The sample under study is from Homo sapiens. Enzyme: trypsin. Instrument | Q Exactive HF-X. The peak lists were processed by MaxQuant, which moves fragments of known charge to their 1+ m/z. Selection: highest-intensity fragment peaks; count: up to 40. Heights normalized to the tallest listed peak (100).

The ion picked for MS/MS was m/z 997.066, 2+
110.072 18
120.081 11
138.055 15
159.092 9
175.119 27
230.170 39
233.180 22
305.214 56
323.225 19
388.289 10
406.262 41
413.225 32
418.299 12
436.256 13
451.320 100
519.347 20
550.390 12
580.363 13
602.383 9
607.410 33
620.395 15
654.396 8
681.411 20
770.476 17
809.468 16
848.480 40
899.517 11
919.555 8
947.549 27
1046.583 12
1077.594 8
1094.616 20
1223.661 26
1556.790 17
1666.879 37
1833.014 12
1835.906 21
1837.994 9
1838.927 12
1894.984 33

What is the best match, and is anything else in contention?
(+304.21)-TLTGGNVFEYGVK(+304.21)
Assignment confidence: 99%

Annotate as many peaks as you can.
120.081 is imm(F); 305.214 is intact tag; 406.262 is b1; 451.320 is y1; 519.347 is b2; 550.390 is y2; 602.383 is b3-H2O; 607.410 is y3; 620.395 is b3; 770.476 is y4; 848.480 is b6; 899.517 is y5; 919.555 is a7; 947.549 is b7; 1046.583 is y6; 1077.594 is b8-NH3; 1094.616 is b8; 1223.661 is b9

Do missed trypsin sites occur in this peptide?
The peptide contains none.

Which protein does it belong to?
Complement factor H (CFH, P08603), residues 97 to 109.

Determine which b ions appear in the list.
b1, b2, b3, b6, b7, b8 and b9.

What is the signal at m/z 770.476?
m/z 770.476 = y4; the last 4 residues (YGVK), charge 1+.